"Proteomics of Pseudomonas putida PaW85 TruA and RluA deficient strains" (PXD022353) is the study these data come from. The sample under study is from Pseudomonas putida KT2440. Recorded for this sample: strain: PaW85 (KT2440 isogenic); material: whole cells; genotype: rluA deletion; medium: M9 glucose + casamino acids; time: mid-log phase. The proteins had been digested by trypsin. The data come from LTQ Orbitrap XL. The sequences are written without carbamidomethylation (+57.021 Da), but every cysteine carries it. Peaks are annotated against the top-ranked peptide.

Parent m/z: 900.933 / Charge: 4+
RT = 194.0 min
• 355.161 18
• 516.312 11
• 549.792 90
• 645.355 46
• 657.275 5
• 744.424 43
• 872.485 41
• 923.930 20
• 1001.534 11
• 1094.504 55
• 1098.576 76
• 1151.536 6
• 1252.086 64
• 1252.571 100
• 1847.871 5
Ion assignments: {"int. PEQ": 355.16, "y4": 516.31, "y9^2": 549.79, "y5": 645.36, "int. PEDISD": 657.28, "y6": 744.42, "y7": 872.49, "b16^2": 923.93, "y8": 1001.53, "b19^2": 1094.50, "y9": 1098.58, "b22^2": 1252.09}
Likeliest peptide: GREQGYLTYAEVNDHLPEDISDPEQVEDIIR [90%]
Elemental formula: C155H238N42O57
Calculated mass: 3599.7016 Da
Explained intensity: 81%
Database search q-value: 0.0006
Source protein: RNA polymerase sigma factor RpoD (rpoD, P52327)
Location: 18-48
Stretches of unproven order: G1-L16, P17-D19, I20-D22, D28-R31